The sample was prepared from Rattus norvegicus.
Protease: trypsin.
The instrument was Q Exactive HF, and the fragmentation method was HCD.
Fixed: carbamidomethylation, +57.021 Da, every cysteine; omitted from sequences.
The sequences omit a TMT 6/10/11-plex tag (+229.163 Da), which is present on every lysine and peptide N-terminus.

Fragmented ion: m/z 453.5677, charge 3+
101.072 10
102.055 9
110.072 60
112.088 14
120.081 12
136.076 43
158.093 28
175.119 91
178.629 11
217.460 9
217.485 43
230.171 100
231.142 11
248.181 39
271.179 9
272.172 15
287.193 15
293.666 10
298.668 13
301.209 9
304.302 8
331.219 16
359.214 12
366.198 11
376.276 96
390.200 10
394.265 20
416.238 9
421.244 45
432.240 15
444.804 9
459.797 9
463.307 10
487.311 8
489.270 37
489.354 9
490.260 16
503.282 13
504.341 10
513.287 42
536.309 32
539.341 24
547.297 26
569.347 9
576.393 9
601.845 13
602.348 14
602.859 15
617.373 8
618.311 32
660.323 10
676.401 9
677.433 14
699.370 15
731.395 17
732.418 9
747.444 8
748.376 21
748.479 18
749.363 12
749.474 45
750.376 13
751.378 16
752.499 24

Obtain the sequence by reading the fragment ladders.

Neutral mass 1357.681 Da (precursor m/z 453.5677, 3+).

The y-ion series, read from the C-terminus, with a start of 19.018 (water plus a proton):
y1 376.276: +357.258 = K(+229.16)
y2 536.309: +160.033 = C(+57.02)
y3 699.370: +163.061 = Y
Remainder from the last y ion to MH+: 659.32 = residues not identified by this step

Series: b; read from: N-terminus; start: a proton (1.007):
b1 287.193: +286.186 = G with the terminal +229.16
b3 513.287: +226.094 = a gap (could be E + P, in either order)
b4 660.323: +147.036 = M(+15.99)
Last b -> MH+ - H2O (whole peptide): 680.35 = residues not identified by this step

Partial sequence: G{226.094}M[Oxidation]YCK.

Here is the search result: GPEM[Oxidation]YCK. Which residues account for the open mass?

226.094 = PE (calculated 226.095)
Peptide mass: 1357.678 Da (calculated).

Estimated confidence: very high
Ions assigned:
102.055	Imm-E
136.076	Imm-Y
230.171	tag ion
287.193	b1
376.276	y1
513.287	b3
536.309	y2
660.323	b4
699.370	y3